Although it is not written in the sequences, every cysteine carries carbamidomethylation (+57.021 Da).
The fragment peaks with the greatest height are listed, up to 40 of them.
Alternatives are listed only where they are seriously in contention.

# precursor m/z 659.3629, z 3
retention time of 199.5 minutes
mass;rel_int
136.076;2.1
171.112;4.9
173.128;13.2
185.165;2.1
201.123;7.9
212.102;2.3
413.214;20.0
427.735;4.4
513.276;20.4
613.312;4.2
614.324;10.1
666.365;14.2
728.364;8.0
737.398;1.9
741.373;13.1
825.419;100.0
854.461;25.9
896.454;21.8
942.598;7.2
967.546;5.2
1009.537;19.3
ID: IADEALQLLLAPNTPSGPR
Reliability: low
Other contenders: VAEEALQLLLAPNTPSGPR - very low
Different peptides fit this precursor.
Assigned peaks (top candidate):
825.42	y8
854.46	b8
896.45	y9
513.28	y5
413.21	y8++
1009.54	y10
741.37	b7
614.32	y6
728.36	y7
967.55	b9
613.31	b6
212.10	int PN

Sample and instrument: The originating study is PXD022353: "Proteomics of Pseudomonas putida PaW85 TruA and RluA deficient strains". The origin of the sample is Pseudomonas putida KT2440. Recorded for this sample: strain: PaW85 (KT2440 isogenic); material: whole cells; genotype: wild type; medium: M9 glucose + casamino acids; time: mid-log phase. Peptides were generated by digestion with trypsin. Instrument = LTQ Orbitrap XL.